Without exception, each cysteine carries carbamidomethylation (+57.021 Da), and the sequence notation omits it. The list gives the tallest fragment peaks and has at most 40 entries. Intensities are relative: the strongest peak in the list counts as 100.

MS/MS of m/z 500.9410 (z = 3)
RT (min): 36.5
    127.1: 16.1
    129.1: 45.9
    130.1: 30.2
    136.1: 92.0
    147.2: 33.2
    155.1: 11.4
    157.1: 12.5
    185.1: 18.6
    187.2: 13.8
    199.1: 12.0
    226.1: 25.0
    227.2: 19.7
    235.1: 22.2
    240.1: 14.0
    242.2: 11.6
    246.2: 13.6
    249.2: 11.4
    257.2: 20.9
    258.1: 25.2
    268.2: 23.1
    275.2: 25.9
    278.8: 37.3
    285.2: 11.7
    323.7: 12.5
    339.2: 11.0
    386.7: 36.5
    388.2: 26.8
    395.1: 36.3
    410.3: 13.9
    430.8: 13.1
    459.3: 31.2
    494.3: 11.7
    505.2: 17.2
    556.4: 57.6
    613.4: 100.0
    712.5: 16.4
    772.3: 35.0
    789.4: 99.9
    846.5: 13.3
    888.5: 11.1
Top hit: KRPEYDVGPALQK
Certainty: 99%
Mods: none | Error: -5.6 ppm | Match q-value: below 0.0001 | Precursor neutral mass: 1499.801 Da | Residues whose order the peaks leave open: K1-R2, P3-D6
Annotated peaks:
  129.1 y1-H2O
  136.1 imm Y
  147.2 y1
  257.2 a2 or y2-H2O
  268.2 b2-NH3
  275.2 y2
  278.8 y5^2
  285.2 b2
  388.2 y3
  395.1 b6^2
  459.3 y4
  494.3 b4-NH3
  556.4 y5
  613.4 y6
  712.5 y7
  789.4 b6
  888.5 b7

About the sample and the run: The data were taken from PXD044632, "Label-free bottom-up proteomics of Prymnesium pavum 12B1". Source species: Prymnesium parvum. Conditions of this sample: strain: 12B1; material: lyophilized cell pellet; extract: tryptic peptides (urea/SDS lysate). For digestion, trypsin was used. Data were collected with HCD fragmentation on Orbitrap Fusion. Low-resolution MS/MS; allow 0.5 m/z on fragment masses.